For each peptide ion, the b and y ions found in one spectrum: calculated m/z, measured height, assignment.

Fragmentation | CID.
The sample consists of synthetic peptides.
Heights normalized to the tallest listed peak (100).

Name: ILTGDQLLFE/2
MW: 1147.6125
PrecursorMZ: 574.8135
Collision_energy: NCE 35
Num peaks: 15
227.175 2 b2
295.129 93 y2
328.223 2 b3
385.245 2 b4
408.213 15 y3
500.271 15 b5
521.297 20 y4
628.330 17 b6
649.356 3 y5
741.414 21 b7
764.383 1 y6
821.404 3 y7
854.498 100 b8
922.452 2 y8
1001.567 58 b9

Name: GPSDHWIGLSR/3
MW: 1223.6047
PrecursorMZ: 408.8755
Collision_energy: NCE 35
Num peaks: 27
155.081 7 b2
175.119 1 y1
188.121 1 y3²⁺
216.632 2 y4²⁺
242.114 1 b3
247.603 1 b5²⁺
262.151 5 y2
273.174 2 y5²⁺
340.643 3 b6²⁺
366.214 4 y6²⁺
375.235 6 y3
397.185 26 b7²⁺
425.696 2 b8²⁺
432.257 53 y4
434.743 4 y7²⁺
482.238 2 b9²⁺
492.257 9 y8²⁺
494.199 3 b5
535.773 100 y9²⁺
545.341 6 y5
584.299 1 y10²⁺
680.279 2 b6
731.420 1 y6
793.363 1 b7
850.384 1 b8
868.479 1 y7
963.468 1 b9

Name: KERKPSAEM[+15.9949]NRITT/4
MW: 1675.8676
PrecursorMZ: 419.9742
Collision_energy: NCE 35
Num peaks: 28
120.066 1 y1
129.576 1 b2²⁺
221.113 2 y2
258.145 1 b2
302.674 1 y5²⁺
309.507 1 b8³⁺
320.200 1 b5²⁺
334.197 1 y3
358.518 1 b9³⁺
363.716 1 b6²⁺
376.192 1 y6²⁺
396.533 1 b10³⁺
448.566 11 b11³⁺
463.756 1 b8²⁺
473.917 1 y12³⁺
476.232 1 y8²⁺
486.261 25 b12³⁺
490.298 1 y4
519.944 100 b13³⁺
537.274 1 b9²⁺
542.341 1 b4
568.274 1 y10²⁺
594.296 1 b10²⁺
604.341 1 y5
632.322 1 y11²⁺
672.346 1 b11²⁺
726.426 1 b6
751.377 1 y6

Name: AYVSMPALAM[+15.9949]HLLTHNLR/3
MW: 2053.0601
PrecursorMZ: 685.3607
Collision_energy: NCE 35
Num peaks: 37
235.108 7 b2
270.156 1 y4²⁺
288.203 1 y2
320.680 1 y5²⁺
334.176 4 b3
377.222 1 y6²⁺
402.246 1 y3
421.208 2 b4
502.293 3 y8²⁺
539.305 2 y4
552.249 9 b5
575.811 1 y9²⁺
594.781 1 b11²⁺
611.330 3 y10²⁺
640.353 3 y5
649.301 1 b6
651.323 2 b12²⁺
703.390 2 y12²⁺
707.865 1 b13²⁺
720.339 4 b7
751.917 100 y13²⁺
753.437 40 y6
758.389 1 b14²⁺
817.437 14 y14²⁺
833.423 4 b8
860.953 72 y15²⁺
866.521 1 y7
904.460 3 b9
910.487 58 y16²⁺
940.482 1 b17²⁺
992.019 1 y17²⁺
1003.580 1 y8
1051.495 1 b10
1150.615 1 y9
1188.554 1 b11
1301.638 1 b12
1414.722 1 b13

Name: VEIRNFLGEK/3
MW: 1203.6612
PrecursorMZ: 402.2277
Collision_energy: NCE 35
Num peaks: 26
147.113 1 y1
167.092 1 y3²⁺
223.634 1 y4²⁺
229.118 9 b2
249.655 1 b4²⁺
276.155 1 y2
297.168 1 y5²⁺
306.677 1 b5²⁺
333.177 9 y3
342.202 1 b3
354.190 1 y6²⁺
380.211 2 b6²⁺
432.240 4 y7²⁺
436.753 2 b7²⁺
446.261 4 y4
465.264 1 b8²⁺
488.782 100 y8²⁺
498.303 1 b4
529.785 1 b9²⁺
553.304 27 y9²⁺
593.329 1 y5
612.346 1 b5
707.372 1 y6
759.415 2 b6
872.499 1 b7
929.520 1 b8

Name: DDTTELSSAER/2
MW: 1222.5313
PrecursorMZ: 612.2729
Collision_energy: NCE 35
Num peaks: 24
175.119 2 y1
231.061 5 b2
275.135 1 y5²⁺
304.162 12 y2
331.677 1 y6²⁺
332.109 9 b3
375.199 17 y3
396.198 1 y7²⁺
433.157 7 b4
446.722 1 y8²⁺
462.231 55 y4
549.263 100 y5
554.759 1 y10²⁺
562.199 31 b5
662.347 77 y6
675.283 53 b6
762.315 32 b7
791.389 43 y7
849.347 7 b8
892.437 27 y8
920.384 6 b9
993.485 9 y9
1049.427 7 b10
1108.512 1 y10

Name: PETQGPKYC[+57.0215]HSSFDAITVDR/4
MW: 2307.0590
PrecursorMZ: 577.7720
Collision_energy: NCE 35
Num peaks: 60
175.119 4 y1
195.111 1 y3²⁺
227.103 3 b2
245.635 4 y4²⁺
290.146 5 y2
302.177 3 y5²⁺
328.150 2 b3
369.693 1 b7²⁺
389.214 18 y3
395.209 1 y7²⁺
400.182 8 b10³⁺
416.539 1 y11³⁺
429.193 12 b11³⁺
451.224 1 b8²⁺
456.209 3 b4
458.203 8 b12³⁺
468.743 1 y8²⁺
490.262 87 y4
507.226 5 b13³⁺
512.259 1 y9²⁺
513.230 3 b5
555.775 3 y10²⁺
566.935 2 y14³⁺
569.247 62 b15³⁺
599.769 9 b10²⁺
603.346 20 y5
610.283 1 b6
618.293 2 y16³⁺
624.304 1 y11²⁺
640.625 9 b17³⁺
643.285 3 b11²⁺
673.647 1 b18³⁺
674.383 15 y6
686.801 3 b12²⁺
694.662 14 y18³⁺
704.320 1 y12²⁺
711.990 2 b19³⁺
737.676 10 y19³⁺
738.378 4 b7
760.335 7 b13²⁺
785.851 1 y13²⁺
789.410 12 y7
817.849 17 b14²⁺
849.899 1 y14²⁺
853.367 100 b15²⁺
898.425 1 y15²⁺
901.441 3 b8
909.909 17 b16²⁺
926.936 1 y16²⁺
936.479 7 y8
960.433 2 b17²⁺
990.965 1 y17²⁺
1009.967 1 b18²⁺
1023.511 4 y9
1041.489 1 y18²⁺
1061.472 1 b9
1110.543 2 y10
1198.531 1 b10
1247.601 1 y11
1285.563 1 b11

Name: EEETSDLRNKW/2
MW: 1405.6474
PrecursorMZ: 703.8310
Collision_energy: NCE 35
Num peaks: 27
205.097 4 y1
259.092 7 b2
333.192 6 y2
358.714 3 y5²⁺
388.135 6 b3
416.227 1 y6²⁺
447.235 15 y3
459.743 5 y7²⁺
489.183 3 b4
510.267 29 y8²⁺
537.739 2 b9²⁺
574.788 75 y9²⁺
576.215 5 b5
601.786 39 b10²⁺
603.336 31 y4
639.310 33 y10²⁺
691.242 11 b6
716.420 100 y5
804.326 2 b7
831.447 27 y6
918.479 37 y7
960.427 21 b8
1019.527 31 y8
1074.470 12 b9
1148.569 15 y9
1202.565 20 b10
1277.612 1 y10

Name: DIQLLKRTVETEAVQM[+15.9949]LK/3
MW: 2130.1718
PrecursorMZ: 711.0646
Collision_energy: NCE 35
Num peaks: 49
204.120 1 y3²⁺
229.118 17 b2
260.197 8 y2
268.149 1 y4²⁺
353.202 2 y6²⁺
356.224 2 b6²⁺
357.177 51 b3
407.232 12 y3
434.274 5 b7²⁺
468.247 5 y8²⁺
470.261 32 b4
484.798 7 b8²⁺
532.768 7 y9²⁺
534.332 14 b9²⁺
535.291 18 y4
582.302 13 y10²⁺
583.345 18 b5
598.854 26 b10²⁺
632.826 16 y11²⁺
634.359 39 y5
649.377 15 b11²⁺
705.396 4 y6
711.440 1 b6
749.417 26 b13²⁺
774.924 79 y13²⁺
798.951 20 b14²⁺
831.466 51 y14²⁺
834.439 26 y7
862.981 20 b15²⁺
867.541 10 b7
888.008 100 y15²⁺
935.487 44 y8
936.498 31 b16²⁺
952.038 50 y16²⁺
968.589 11 b8
993.040 18 b17²⁺
1008.580 5 y17²⁺
1064.529 36 y9
1067.657 6 b9
1163.598 4 y10
1196.700 5 b10
1264.645 3 y11
1297.747 1 b11
1420.746 1 y12
1426.790 1 b12
1497.827 1 b13
1548.841 1 y13
1596.896 1 b14
1724.954 1 b15

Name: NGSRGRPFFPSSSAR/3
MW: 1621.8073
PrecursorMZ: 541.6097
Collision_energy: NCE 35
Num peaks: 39
167.098 1 y3²⁺
172.072 2 b2
175.119 9 y1
208.106 1 b4²⁺
236.617 2 b5²⁺
246.156 5 y2
254.130 2 y5²⁺
259.104 2 b3
302.656 18 y6²⁺
314.667 21 b6²⁺
333.188 6 y3
363.194 2 b7²⁺
376.190 6 y7²⁺
415.205 7 b4
420.220 12 y4
436.728 9 b8²⁺
449.725 4 y8²⁺
472.226 5 b5
498.251 14 y9²⁺
507.252 23 y5
510.262 25 b9²⁺
558.789 3 b10²⁺
576.301 4 y10²⁺
602.305 6 b11²⁺
604.305 100 y6
604.812 100 y11²⁺
628.327 9 b6
645.821 9 b12²⁺
682.863 6 y12²⁺
689.337 29 b13²⁺
724.855 51 b14²⁺
725.380 51 b7
726.379 11 y13²⁺
751.373 26 y7
754.889 8 y14²⁺
872.449 1 b8
898.442 2 y8
995.495 17 y9
1116.570 1 b10

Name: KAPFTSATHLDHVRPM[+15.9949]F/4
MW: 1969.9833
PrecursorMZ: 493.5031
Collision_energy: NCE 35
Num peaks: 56
149.100 1 b3²⁺
166.086 7 y1
200.139 6 b2
268.139 1 y6³⁺
273.158 3 b5²⁺
297.192 2 b3
306.481 1 y7³⁺
313.122 1 y2
314.500 1 b9³⁺
316.674 2 b6²⁺
333.176 3 y5²⁺
344.176 1 y8³⁺
352.192 1 b7²⁺
352.194 1 b10³⁺
389.862 6 y9³⁺
401.705 19 y6²⁺
402.716 6 b8²⁺
410.174 10 y3
423.545 11 y10³⁺
436.223 21 b12³⁺
444.261 50 b4
447.224 17 y11³⁺
459.219 4 y7²⁺
469.246 23 b13³⁺
471.246 8 b9²⁺
476.235 59 y12³⁺
509.917 16 y13³⁺
515.761 14 y8²⁺
521.279 12 b14³⁺
545.308 10 b5
553.630 4 b15³⁺
558.940 6 y14³⁺
566.276 18 y4
584.290 32 y9²⁺
585.301 55 b11²⁺
602.642 48 b16³⁺
632.340 8 b6
634.814 73 y10²⁺
653.831 9 b12²⁺
665.344 14 y5
670.332 60 y11²⁺
703.365 5 b13²⁺
703.377 5 b7
713.848 100 y12²⁺
764.372 47 y13²⁺
781.415 1 b14²⁺
802.403 4 y6
804.425 5 b8
829.942 3 b15²⁺
837.906 19 y14²⁺
886.433 1 y15²⁺
917.430 3 y7
941.484 1 b9
1030.514 1 y8
1167.573 1 y9
1169.595 1 b11